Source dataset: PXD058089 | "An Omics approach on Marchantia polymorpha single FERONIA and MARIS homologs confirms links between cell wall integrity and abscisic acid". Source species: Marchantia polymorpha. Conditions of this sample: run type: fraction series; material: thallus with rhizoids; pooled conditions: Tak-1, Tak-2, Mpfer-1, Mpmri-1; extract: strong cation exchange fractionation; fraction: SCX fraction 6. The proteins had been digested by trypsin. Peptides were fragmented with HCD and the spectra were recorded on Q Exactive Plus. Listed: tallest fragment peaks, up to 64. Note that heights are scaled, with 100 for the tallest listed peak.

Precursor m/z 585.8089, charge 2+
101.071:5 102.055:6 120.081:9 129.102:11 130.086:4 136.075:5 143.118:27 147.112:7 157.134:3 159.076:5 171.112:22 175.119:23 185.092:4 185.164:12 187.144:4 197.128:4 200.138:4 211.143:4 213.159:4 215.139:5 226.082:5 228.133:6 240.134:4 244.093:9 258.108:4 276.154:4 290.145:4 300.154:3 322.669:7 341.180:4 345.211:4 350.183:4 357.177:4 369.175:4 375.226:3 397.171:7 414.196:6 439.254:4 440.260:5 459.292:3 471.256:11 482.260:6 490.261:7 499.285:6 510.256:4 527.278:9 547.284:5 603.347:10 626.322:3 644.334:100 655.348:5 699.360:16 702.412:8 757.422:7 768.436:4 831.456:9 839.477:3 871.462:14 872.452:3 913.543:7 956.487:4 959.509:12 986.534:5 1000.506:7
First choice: GLENLPSAVDR
Certainty: high, 99%
Also possible: none
Mods: none
Monoisotopic mass: 1169.6041 Da
Bond coverage: 7 of 10
Measured neutral mass: 1169.603 Da
Order not shown by the fragments: G1-L2, S7-V9
What each peak is:
175.119 y1
290.145 y2
547.284 y5
644.334 y6
322.669 y6^2
757.422 y7
871.462 y8
1000.506 y9
171.112 b2
300.154 b3
414.196 b4
527.278 b5
626.322 y6-H2O
397.171 b4-NH3
510.256 b5-NH3
143.118 a2
499.285 a5
159.076 int. SA
185.092 int. PS
200.138 int. NL-CO
211.143 int. LP
226.082 int. EN-H2O
228.133 int. NL
244.093 int. EN
357.177 int. LEN
102.055 E immonium
Likely interfering peptide: LVQEVISVER/2 at m/z 586.34, with b2 213.159, y4 490.261, y5 603.347, y6 702.412, y7 831.456, y8 959.509